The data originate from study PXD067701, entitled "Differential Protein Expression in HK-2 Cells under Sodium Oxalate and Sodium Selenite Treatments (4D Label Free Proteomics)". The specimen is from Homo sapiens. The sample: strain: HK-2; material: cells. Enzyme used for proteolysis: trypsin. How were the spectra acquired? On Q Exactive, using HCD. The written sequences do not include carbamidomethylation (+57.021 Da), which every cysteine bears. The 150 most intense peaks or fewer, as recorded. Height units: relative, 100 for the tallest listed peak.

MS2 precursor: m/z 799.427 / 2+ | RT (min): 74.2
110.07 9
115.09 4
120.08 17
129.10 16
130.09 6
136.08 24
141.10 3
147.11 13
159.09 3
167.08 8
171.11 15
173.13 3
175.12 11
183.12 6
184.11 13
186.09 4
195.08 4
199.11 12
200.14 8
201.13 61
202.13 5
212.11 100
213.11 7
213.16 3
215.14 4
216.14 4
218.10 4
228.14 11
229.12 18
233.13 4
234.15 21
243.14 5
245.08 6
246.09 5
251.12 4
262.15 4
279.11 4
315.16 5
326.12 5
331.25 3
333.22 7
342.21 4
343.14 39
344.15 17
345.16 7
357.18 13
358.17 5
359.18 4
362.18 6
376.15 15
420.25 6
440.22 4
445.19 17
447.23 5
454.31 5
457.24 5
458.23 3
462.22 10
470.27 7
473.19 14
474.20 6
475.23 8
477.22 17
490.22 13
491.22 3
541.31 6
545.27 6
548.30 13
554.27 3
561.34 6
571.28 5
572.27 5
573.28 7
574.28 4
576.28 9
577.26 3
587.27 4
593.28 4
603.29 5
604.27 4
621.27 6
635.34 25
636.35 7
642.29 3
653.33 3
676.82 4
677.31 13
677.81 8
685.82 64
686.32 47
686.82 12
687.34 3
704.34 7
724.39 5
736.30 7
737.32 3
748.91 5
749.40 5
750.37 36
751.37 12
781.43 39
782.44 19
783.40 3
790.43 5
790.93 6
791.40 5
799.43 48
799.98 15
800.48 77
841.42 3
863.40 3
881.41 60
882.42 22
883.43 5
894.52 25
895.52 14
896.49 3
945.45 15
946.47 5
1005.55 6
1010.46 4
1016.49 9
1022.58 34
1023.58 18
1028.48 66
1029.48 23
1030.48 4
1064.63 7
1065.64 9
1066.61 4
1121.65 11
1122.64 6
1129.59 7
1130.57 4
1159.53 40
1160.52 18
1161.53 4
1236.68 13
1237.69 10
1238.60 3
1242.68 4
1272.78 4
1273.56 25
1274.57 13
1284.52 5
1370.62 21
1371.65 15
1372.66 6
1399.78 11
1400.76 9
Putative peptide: TPYDVQLGYSVLSR 99%
Elemental formula: C72H112N18O23 | Calculated mass: 1596.8148 Da | Bond coverage: 10 of 13 | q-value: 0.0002 | From protein: Midasin (MDN1, Q9NU22) | Position in protein: 2014-2027 | Species: Homo sapiens | Observed mass: 1596.839 Da | Specificity: one end was not made by the enzyme
Annotated peaks:
136.08 → Imm-Y
171.11 → a2
175.12 → y1
199.11 → b2
262.15 → y2
362.18 → b3
561.34 → y5
576.28 → b5
704.34 → b6
748.91 → y13(2+)
781.43 → y7
782.44 → y7 13C
790.43 → p-H2O(2+)
790.93 → p-H2O(2+) 13C
799.43 → p(2+)
894.52 → y8
895.52 → y8 13C
1005.55 → y9-NH3
1022.58 → y9
1023.58 → y9 13C
1121.65 → y10
1236.68 → y11
1237.69 → y11 13C